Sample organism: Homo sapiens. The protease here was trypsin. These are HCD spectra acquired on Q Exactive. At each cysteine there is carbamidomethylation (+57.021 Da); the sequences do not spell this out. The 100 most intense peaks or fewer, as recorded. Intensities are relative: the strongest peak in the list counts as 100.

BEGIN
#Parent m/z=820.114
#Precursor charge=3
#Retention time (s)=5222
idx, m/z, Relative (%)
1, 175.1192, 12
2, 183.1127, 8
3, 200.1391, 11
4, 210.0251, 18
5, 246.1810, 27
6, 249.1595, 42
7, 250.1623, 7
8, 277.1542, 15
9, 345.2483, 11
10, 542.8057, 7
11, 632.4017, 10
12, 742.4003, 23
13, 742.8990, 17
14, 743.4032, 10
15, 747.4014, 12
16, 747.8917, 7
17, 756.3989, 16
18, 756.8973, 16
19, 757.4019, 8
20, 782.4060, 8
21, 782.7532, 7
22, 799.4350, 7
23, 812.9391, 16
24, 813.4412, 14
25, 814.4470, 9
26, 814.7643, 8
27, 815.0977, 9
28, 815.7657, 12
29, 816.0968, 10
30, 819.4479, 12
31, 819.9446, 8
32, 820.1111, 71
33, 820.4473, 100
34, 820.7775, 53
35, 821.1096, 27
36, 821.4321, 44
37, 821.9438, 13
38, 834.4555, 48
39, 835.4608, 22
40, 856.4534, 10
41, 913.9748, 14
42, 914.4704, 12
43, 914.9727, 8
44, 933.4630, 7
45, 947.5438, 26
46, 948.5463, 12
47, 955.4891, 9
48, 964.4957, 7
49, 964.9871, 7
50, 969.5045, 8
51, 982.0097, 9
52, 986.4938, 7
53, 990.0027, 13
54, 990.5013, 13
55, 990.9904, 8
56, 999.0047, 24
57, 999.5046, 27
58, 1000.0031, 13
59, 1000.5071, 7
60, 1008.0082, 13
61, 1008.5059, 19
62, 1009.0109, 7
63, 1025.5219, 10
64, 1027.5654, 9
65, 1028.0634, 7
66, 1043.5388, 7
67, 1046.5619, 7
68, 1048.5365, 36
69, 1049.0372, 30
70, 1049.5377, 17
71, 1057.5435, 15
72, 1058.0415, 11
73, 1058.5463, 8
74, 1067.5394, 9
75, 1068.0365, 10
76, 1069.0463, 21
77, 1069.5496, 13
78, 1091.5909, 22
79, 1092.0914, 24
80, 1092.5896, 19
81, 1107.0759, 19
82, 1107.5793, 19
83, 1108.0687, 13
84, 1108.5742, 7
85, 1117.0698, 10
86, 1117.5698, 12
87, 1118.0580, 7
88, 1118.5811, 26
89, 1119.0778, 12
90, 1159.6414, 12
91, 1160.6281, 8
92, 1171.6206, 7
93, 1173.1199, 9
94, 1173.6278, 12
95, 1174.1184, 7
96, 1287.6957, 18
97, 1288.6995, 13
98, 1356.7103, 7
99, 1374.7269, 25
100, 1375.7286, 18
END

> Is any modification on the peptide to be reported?
The answer is no.

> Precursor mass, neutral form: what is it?
The calculation (m/z − 1.00728) × 3 returns 2457.320 Da.

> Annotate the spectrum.
246.1810	y2
345.2483	y3
632.4017	y6
834.4555	y8
947.5438	y9
542.8057	y10++
1171.6206	y11
1091.5909	y19++
1173.1199	y20++
277.1542	b2
933.4630	b7
1046.5619	b8
1159.6414	b9
1287.6957	b10
1374.7269	b11
756.3989	b12++
812.9391	b13++
856.4534	b14++
913.9748	b15++
964.4957	b16++
1008.0082	b17++
1057.5435	b18++
1107.0759	b19++
1356.7103	b11-H2O
747.4014	b12-H2O++
747.8917	b12-NH3++
955.4891	b16-H2O++
999.0047	b17-H2O++
1048.5365	b18-H2O++
249.1595	a2
820.1111	p+++
250.1623	a2 13C
756.8973	b12++ 13C
757.4019	b12++ 13C2
813.4412	b13++ 13C
820.4473	p+++ 13C
820.7775	p+++ 13C2
821.1096	p+++ 13C3
835.4608	y8 13C
914.4704	b15++ 13C
914.9727	b15++ 13C2
948.5463	y9 13C
999.5046	b17-H2O++ 13C
1000.0031	b17-H2O++ 13C2
1000.5071	b17-H2O++ 13C3
1008.5059	b17++ 13C
1009.0109	b17++ 13C2
1049.0372	b18-H2O++ 13C
1049.5377	b18-H2O++ 13C2
1058.0415	b18++ 13C
1058.5463	b18++ 13C2
1092.0914	y19++ 13C
1092.5896	y19++ 13C2
1107.5793	b19++ 13C
1173.6278	y20++ 13C
1288.6995	b10 13C
1375.7286	b11 13C

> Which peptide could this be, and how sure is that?
LYEEEIRILQSHISDTSVVVK
Assignment confidence: secure

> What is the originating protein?
Keratin, type II cuticular Hb3 (KRT83, P78385), residues 247 to 267.

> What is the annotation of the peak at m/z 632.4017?
Ion: y6. m/z: 632.4017. Corresponds to the last 6 residues (TSVVVK), charge 1+.

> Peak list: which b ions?
b2, b7, b8, b9, b10, b11, b12, b13, b14, b15, b16, b17, b18 and b19.

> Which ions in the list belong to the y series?
y2, y3, y6, y8, y9, y10, y11, y19 and y20.